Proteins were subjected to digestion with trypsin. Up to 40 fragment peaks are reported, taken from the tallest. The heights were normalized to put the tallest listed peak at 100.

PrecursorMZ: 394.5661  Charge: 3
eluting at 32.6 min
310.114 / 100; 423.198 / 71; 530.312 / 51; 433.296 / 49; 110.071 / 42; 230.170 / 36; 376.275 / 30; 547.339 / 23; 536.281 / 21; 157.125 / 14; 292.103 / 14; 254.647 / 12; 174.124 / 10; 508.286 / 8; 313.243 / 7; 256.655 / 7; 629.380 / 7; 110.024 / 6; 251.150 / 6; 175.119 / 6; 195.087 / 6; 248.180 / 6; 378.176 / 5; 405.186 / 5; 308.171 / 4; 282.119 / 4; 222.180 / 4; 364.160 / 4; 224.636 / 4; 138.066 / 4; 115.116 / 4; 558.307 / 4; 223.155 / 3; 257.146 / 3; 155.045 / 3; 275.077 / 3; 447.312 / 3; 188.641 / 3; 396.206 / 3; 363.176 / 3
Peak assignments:
ion	m/z
y1 +K[TMT6plex]	376.275
y1++	188.641
y2 +G	433.296
y3 +N	547.339
b3 +DGH	310.114
b4 +L	423.198
b5 +I	536.281
y3-NH3	530.312
y4-NH3	629.380
b2-H2O	155.045
b3-H2O	292.103
b4-H2O	405.186
a3	282.119
a5	508.286
int(GH)	195.087
int(HL-CO)	223.155
int(HL)	251.150
int(GHL)	308.171
immonium H	110.071
cleaved tag	230.170
Peptide candidates:
1. DGHLIVNGK[TMT6plex] [99%]
Modified residues: a TMT 6/10/11-plex tag on K9
Theoretical neutral mass: 1180.6767 Da
Intensity explained: 81%
Neutral mass: 1180.676 Da
Order not fixed by the main ion series: D1-H3